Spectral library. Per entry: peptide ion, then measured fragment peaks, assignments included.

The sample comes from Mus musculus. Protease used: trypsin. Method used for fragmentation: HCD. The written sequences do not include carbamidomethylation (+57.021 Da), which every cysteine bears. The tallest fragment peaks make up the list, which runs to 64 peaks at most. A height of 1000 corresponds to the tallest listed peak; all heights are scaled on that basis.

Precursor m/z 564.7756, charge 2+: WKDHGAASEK
982.431 : 190 [b9]; 965.412 : 49 [b9-NH3]; 964.421 : 51 [b9-H2O]; 947.400 : 41; 942.462 : 226 [y9]; 942.238 : 35; 937.422 : 38; 859.436 : 36; 853.388 : 38 [b8]; 814.368 : 771 [y8];
796.356 : 164 [y8-H2O]; 778.343 : 45; 746.923 : 31; 699.341 : 459 [y7]; 695.323 : 35 [b6]; 668.262 : 40; 650.251 : 47; 607.262 : 32 [b5-NH3]; 571.247 : 34; 562.282 : 459 [y6];
556.262 : 475 [parent-NH3++]; 555.772 : 121 [parent-H2O++]; 553.235 : 49; 547.257 : 33; 544.269 : 30 [y6-H2O]; 542.263 : 65; 505.261 : 48 [y5]; 490.725 : 59; 471.735 : 372 [y9++]; 462.729 : 56 [y9-H2O++];
452.187 : 66; 434.224 : 154 [y4]; 430.208 : 122 [b3]; 407.688 : 63 [y8++]; 381.151 : 63 [DHGA internal]; 363.187 : 96 [y3]; 350.174 : 36 [y7++]; 319.315 : 29; 315.180 : 68 [b2]; 305.565 : 180;
298.155 : 602 [b2-NH3]; 276.155 : 113 [y2]; 270.160 : 141; 258.145 : 173 [y2-H2O]; 253.093 : 65 [DH internal]; 240.134 : 36; 226.118 : 32; 214.835 : 59; 184.108 : 31; 170.060 : 432;
159.092 : 848 [W immonium]; 158.060 : 34; 155.988 : 42; 152.056 : 59; 147.113 : 428 [y1]; 136.062 : 30; 132.081 : 65; 130.086 : 381 [y1-NH3]; 129.102 : 1000 [y1-H2O]; 117.165 : 33;
104.053 : 29; 102.979 : 40; 102.975 : 32; 102.055 : 46 [E immonium]
Conf.: 0.99

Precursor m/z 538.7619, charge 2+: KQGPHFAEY
931.395 : 105 [y8-NH3]; 930.412 : 74 [y8-H2O]; 895.441 : 123 [b8]; 820.362 : 80 [y7]; 766.400 : 142 [b7]; 750.320 : 81; 749.315 : 73; 695.362 : 115 [b6]; 639.289 : 148; 621.276 : 91;
605.819 : 89; 550.240 : 116; 548.294 : 408 [b5]; 531.268 : 133 [b5-NH3]; 522.247 : 73; 510.246 : 164; 480.278 : 86; 448.224 : 163 [b8++]; 439.209 : 130 [GPHF internal]; 403.173 : 110;
383.704 : 265 [b7++]; 375.190 : 100 [b7-NH3++]; 369.706 : 104; 348.184 : 302 [b6++]; 339.671 : 129 [b6-NH3++]; 334.188 : 134; 293.113 : 625 [y2-H2O]; 292.140 : 138 [GPH internal]; 285.135 : 81 [HF internal]; 274.650 : 234 [b5++];
274.131 : 83; 266.137 : 114 [b5-NH3++]; 260.653 : 111; 247.108 : 190; 240.134 : 139 [b2-NH3]; 239.150 : 123 [b2-H2O]; 235.119 : 134 [PH internal]; 222.124 : 81; 219.113 : 186 [FA internal]; 217.082 : 145;
215.139 : 86; 205.097 : 75; 204.134 : 84; 201.087 : 358 [AE internal]; 191.118 : 86 [FA-CO internal]; 189.087 : 166; 182.081 : 531 [y1]; 175.119 : 196; 173.092 : 240 [AE-CO internal]; 171.113 : 88;
171.076 : 130; 165.055 : 248; 155.082 : 105 [GP internal]; 153.133 : 75; 147.113 : 104; 143.118 : 231; 136.076 : 535 [Y immonium]; 135.122 : 535; 129.102 : 1000; 120.081 : 770 [F immonium];
115.087 : 95; 110.072 : 320 [H immonium]; 102.055 : 196 [E immonium]; 101.071 : 125 [Q immonium]
Conf.: 0.98

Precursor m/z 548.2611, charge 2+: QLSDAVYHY
898.462 : 57; 854.369 : 106 [y7]; 852.446 : 79; 767.338 : 50 [y6]; 759.366 : 114 [b7-H2O]; 724.385 : 87; 673.296 : 59; 656.338 : 74; 652.309 : 121 [y5]; 630.356 : 70;
611.300 : 97; 596.304 : 202 [b6-H2O]; 581.271 : 65 [y4]; 501.315 : 63; 497.230 : 130 [b5-H2O]; 482.204 : 251 [y3]; 458.308 : 59; 449.203 : 130 [DAVY internal]; 427.181 : 84 [b4-NH3]; 426.198 : 93 [b4-H2O];
418.212 : 63; 409.172 : 76; 400.198 : 72 [VYH internal]; 373.172 : 73 [SDAV internal]; 360.199 : 61; 353.182 : 70; 319.140 : 714 [y2]; 312.155 : 76 [b3-NH3]; 301.130 : 435 [y2-H2O]; 284.103 : 73;
274.103 : 142 [SDA internal]; 273.135 : 129; 243.134 : 57; 242.150 : 88 [b2]; 227.103 : 94; 225.124 : 192 [b2-NH3]; 224.139 : 109 [b2-H2O]; 215.139 : 299; 214.155 : 344 [a2]; 203.066 : 129 [SD internal];
201.124 : 63 [LS internal]; 197.129 : 702; 196.145 : 326; 175.119 : 174; 175.072 : 59 [SD-CO internal]; 173.129 : 55 [LS-CO internal]; 169.134 : 87; 159.092 : 49; 157.134 : 72; 157.061 : 72;
156.077 : 65; 153.133 : 62; 147.113 : 49; 141.102 : 59; 141.066 : 95; 136.076 : 244 [Y immonium]; 135.123 : 242; 129.102 : 188; 129.066 : 133; 127.087 : 69;
120.081 : 180; 110.072 : 1000 [H immonium]; 102.056 : 119; 101.071 : 191 [a1]
Conf.: 0.99

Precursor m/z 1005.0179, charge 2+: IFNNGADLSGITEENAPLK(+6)
1520.781 : 137 [y15]; 1392.731 : 315 [y13]; 1277.704 : 271 [y12]; 1164.619 : 781 [y11]; 1077.588 : 637 [y10]; 1020.568 : 153 [y9]; 907.483 : 588 [y8]; 806.436 : 206 [y7]; 802.359 : 129; 715.310 : 201 [b7-NH3];
677.389 : 273 [y6]; 600.278 : 125 [b6-NH3]; 570.299 : 114; 548.350 : 271 [y5]; 489.234 : 219; 471.222 : 143; 461.239 : 199; 455.152 : 129; 443.228 : 132; 434.306 : 264 [y4];
393.176 : 194; 385.245 : 115; 375.202 : 134 [b3]; 363.269 : 874 [y3]; 344.181 : 336 [ITE internal]; 340.125 : 123; 326.171 : 616 [ITE-H2O internal]; 308.160 : 243; 305.580 : 140; 305.557 : 148;
292.129 : 247; 289.187 : 270; 286.115 : 149 [NNG internal]; 272.160 : 1000 [GIT internal]; 271.177 : 128; 265.118 : 155; 262.118 : 145 [FN internal]; 261.159 : 401 [b2]; 255.133 : 165; 254.149 : 334 [GIT-H2O internal];
243.133 : 414; 237.123 : 278; 233.165 : 556 [a2]; 231.097 : 152 [TE internal]; 229.092 : 265 [NN internal]; 228.170 : 196; 228.134 : 124; 226.119 : 150; 225.123 : 175; 215.139 : 494 [IT internal];
211.144 : 158 [PL internal]; 204.086 : 124; 200.139 : 138; 186.124 : 117; 184.072 : 124; 183.149 : 187 [PL-CO internal]; 153.133 : 274 [y1]; 138.055 : 181; 136.076 : 631; 135.122 : 163 [y1-H2O];
129.102 : 231; 120.081 : 591 [F immonium]; 115.087 : 283; 110.072 : 132
Conf.: 0.99